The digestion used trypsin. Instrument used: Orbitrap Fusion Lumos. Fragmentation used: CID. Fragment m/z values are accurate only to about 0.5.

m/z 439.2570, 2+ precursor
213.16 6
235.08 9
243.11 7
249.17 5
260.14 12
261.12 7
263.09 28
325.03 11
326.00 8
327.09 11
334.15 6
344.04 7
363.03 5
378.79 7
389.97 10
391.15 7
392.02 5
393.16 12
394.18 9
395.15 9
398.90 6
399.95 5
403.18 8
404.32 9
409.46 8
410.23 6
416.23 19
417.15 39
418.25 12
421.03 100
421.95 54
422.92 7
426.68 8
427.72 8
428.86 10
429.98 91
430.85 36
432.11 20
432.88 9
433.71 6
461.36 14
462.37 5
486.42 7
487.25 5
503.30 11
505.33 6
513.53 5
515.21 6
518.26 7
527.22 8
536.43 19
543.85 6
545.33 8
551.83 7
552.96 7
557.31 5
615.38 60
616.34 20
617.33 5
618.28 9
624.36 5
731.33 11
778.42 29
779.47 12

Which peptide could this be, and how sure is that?
VM[Dioxidation]ELLLK, good

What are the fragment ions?
mz,ion
260.14,y2+
486.42,y4+
615.38,y5+
778.42,y6+
389.97,y6++
263.09,b2+
505.33,b4+
618.28,b5+
731.33,b6+
243.11,y2-NH3+
235.08,a2+
429.98,prec-H2O++
616.34,y5+ isotope
779.47,y6+ isotope

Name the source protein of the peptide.
Ankyrin-1 (ANK1, P16157, Homo sapiens), residues 386 to 392 (shared; other genes: 1).

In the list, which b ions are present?
b2, b4, b5 and b6.